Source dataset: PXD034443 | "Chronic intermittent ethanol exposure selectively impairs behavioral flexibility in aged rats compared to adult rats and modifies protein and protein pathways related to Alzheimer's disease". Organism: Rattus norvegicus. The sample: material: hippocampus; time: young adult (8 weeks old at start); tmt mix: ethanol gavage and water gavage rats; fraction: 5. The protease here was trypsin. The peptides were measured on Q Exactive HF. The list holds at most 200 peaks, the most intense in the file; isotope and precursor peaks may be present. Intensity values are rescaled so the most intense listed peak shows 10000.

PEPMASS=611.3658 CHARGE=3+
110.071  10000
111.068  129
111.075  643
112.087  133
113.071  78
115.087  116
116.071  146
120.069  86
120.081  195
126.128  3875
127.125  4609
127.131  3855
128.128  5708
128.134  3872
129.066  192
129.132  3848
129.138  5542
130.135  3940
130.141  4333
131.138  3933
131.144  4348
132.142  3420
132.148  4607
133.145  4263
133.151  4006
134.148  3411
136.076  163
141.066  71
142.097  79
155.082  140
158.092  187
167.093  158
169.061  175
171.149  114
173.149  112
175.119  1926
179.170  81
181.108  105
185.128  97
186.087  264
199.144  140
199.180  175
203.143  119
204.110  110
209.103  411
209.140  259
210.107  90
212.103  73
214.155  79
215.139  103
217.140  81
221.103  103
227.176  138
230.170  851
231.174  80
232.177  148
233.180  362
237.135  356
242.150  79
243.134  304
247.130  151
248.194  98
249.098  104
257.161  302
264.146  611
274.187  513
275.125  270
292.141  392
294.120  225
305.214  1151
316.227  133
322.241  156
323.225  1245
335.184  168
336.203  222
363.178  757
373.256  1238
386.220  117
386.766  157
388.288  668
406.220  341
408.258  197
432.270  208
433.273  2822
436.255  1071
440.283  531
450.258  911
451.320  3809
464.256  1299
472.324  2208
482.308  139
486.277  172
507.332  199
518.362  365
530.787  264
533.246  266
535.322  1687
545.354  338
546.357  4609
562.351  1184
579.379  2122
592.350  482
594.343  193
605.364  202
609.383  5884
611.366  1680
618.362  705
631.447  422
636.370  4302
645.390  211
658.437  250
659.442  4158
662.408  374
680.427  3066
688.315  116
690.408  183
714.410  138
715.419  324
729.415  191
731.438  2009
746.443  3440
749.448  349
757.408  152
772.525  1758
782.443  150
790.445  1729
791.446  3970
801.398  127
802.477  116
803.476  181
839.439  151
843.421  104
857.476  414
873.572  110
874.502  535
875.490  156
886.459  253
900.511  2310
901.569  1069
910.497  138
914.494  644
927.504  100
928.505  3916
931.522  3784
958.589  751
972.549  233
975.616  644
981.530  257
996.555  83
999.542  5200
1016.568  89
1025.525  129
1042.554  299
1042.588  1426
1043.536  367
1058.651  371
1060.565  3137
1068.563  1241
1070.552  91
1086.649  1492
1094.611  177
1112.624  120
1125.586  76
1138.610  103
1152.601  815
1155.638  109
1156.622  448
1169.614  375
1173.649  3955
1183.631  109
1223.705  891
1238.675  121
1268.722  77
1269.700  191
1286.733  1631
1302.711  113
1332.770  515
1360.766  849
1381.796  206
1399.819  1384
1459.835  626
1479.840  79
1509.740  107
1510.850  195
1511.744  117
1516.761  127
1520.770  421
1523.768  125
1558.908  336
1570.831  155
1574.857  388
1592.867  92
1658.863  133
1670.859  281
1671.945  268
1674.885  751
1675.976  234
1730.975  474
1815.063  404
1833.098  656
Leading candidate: [TMTpro]-QLILEGQHHVVVR (99%)
Modifications: a TMTpro tag on the N-terminus; Monoisotopic mass: 1831.0753 Da; Precursor mass error: +0.2 ppm; Species: Rattus norvegicus; Precursor neutral mass: 1831.076 Da; Order not fixed by the main ion series: none
Peak labels:
- 110.071: immonium H
- 111.075: immonium H isotope
- 112.087: immonium R-NH3
- 126.128: reporter ion
- 127.125: reporter ion
- 127.131: reporter ion
- 128.128: reporter ion
- 128.134: reporter ion
- 129.132: reporter ion
- 129.138: reporter ion
- 130.135: reporter ion
- 130.141: reporter ion
- 131.138: reporter ion
- 131.144: reporter ion
- 132.142: reporter ion
- 132.148: reporter ion
- 133.145: reporter ion
- 133.151: reporter ion
- 134.148: reporter ion
- 158.092: y1-NH3
- 171.149: int. VV-CO
- 175.119: y1
- 186.087: int. GQ
- 199.144: int. VV
- 199.180: int. LI-CO
- 209.140: int. HV-CO
- 215.139: int. LE-CO
- 227.176: int. LI
- 237.135: int. HV
- 243.134: int. LE
- 247.130: int. HH-CO
- 257.161: y2-NH3
- 274.187: y2
- 275.125: int. HH
- 305.214: intact tag
- 336.203: int. HVV
- 373.256: y3
- 433.273: b1
- 472.324: y4
- 518.362: a2
- 530.787: y9 2+
- 546.357: b2
- 605.364: parent-H2O 3+
- 609.383: y5
- 611.366: parent 3+
- 631.447: a3
- 659.442: b3
- 729.415: y6-NH3
- 746.443: y6
- 772.525: b4
- 857.476: y7-NH3
- 873.572: a5
- 874.502: y7
- 901.569: b5
- 914.494: y8-NH3
- 931.522: y8
- 958.589: b6
- 1042.554: y9-H2O
- 1043.536: y9-NH3
- 1058.651: a7
- 1060.565: y9
- 1086.649: b7
- 1155.638: y10-H2O
- 1156.622: y10-NH3
- 1173.649: y10
- 1223.705: b8
- 1268.722: y11-H2O
- 1269.700: y11-NH3
- 1286.733: y11
- 1332.770: a9
- 1360.766: b9
- 1381.796: y12-H2O
- 1399.819: y12
- 1459.835: b10
- 1558.908: b11